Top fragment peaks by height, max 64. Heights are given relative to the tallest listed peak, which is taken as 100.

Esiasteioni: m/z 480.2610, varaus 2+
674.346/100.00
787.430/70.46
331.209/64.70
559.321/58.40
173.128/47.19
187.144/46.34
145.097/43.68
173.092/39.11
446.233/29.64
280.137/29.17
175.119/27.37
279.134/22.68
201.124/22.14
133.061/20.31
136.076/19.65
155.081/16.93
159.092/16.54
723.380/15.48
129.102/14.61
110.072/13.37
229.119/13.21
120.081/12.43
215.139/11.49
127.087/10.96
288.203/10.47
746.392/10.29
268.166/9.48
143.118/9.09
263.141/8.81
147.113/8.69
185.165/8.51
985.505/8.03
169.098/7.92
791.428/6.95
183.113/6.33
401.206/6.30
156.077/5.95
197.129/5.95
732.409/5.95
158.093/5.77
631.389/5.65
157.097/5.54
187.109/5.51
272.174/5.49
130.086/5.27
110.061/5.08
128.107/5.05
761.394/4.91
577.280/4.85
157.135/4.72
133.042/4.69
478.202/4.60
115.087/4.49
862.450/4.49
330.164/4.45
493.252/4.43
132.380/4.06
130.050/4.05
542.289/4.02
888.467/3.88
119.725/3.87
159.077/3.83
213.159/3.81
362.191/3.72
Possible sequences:
1. ATLDIDGVR (0.99)
Chemical formula: C40H70N12O15; Precursor mass error: -1.0 ppm; Matched intensity: 60%; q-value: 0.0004; Species: Homo sapiens; Specificity: one end was not made by the enzyme; Residues whose order the peaks leave open: G7-V8
Peak assignments:
y1	175.119
y3	331.209
y4	446.233
y5	559.321
y6	674.346
y7	787.430
y8	888.467
b2	173.092
b4	401.206
y1-17	158.093
y5-17	542.289
b2-18	155.081
b3-18	268.166
a2	145.097
int(GV-28)	129.102
int(GV)	157.097
int(TL-28)	187.144
int(TL-18)	197.129
int(LD-28)	201.124
int(TL)	215.139
int(LD)	229.119
int(TLD)	330.164

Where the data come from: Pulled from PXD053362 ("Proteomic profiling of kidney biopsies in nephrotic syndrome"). The sample is from Homo sapiens. Proteins were proteolysed with trypsin. Mass spectrometer: Orbitrap Exploris 480. Fragmentation method: HCD.